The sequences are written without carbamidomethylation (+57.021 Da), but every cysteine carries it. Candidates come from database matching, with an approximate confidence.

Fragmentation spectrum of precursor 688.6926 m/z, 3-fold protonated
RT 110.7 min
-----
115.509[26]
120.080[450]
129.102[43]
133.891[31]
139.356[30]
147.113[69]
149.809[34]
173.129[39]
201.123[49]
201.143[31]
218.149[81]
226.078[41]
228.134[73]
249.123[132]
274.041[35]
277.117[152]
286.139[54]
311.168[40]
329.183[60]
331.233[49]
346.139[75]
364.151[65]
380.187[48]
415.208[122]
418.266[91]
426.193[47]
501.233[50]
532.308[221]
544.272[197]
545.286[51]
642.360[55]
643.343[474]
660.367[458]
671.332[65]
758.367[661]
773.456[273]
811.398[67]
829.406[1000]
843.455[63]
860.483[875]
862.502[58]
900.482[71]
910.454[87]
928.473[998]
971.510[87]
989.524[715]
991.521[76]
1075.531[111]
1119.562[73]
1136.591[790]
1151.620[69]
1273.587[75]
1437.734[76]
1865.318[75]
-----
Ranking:
1) KEAGSAVDAVFESIQNSLAK [confident, 99%]
Modifications: none; Cleavages seen: 15 of 19; Source protein: DNA-binding protein HU (hup, Q99U17); Taxon: Staphylococcus aureus; Precursor neutral mass: 2063.056 Da; Order not fixed by the main ion series: K1-A3, G4-A6
Matched peaks: imm(F) 120.08, y1-H2O 129.10, y1 147.11, y2-NH3 201.12, y2 218.15, internal FE-CO 249.12, internal FE 277.12, internal AVD 286.14, b3-H2O 311.17, b3 329.18, y3 331.23, internal FES-H2O 346.14, internal FES 364.15, b9++ 415.21, y4 418.27, y5 532.31, b6 544.27, y6-H2O 642.36, b7 643.34, y6 660.37, b8 758.37, y7 773.46, b9-H2O 811.40, b9 829.41, y8-NH3 843.46, y8 860.48, a10 900.48, b10-H2O 910.45, b10 928.47, y9-H2O 971.51, y9 989.52, b11 1075.53, y10-NH3 1119.56, y10 1136.59

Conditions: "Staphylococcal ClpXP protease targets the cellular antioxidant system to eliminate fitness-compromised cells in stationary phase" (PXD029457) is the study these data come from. The specimen is from Staphylococcus aureus. 100 µg protein reduced (DTT), alkylated (iodoacetamide), trypsin digested, C18 cleaned; 500 ng on 50 cm PepMap C18 nanoLC, 155 min gradient; Orbitrap Fusion Lumos DDA, HCD, MS1 120k, MS2 30k. Proteolysis: trypsin. The instrument was Orbitrap Fusion Lumos.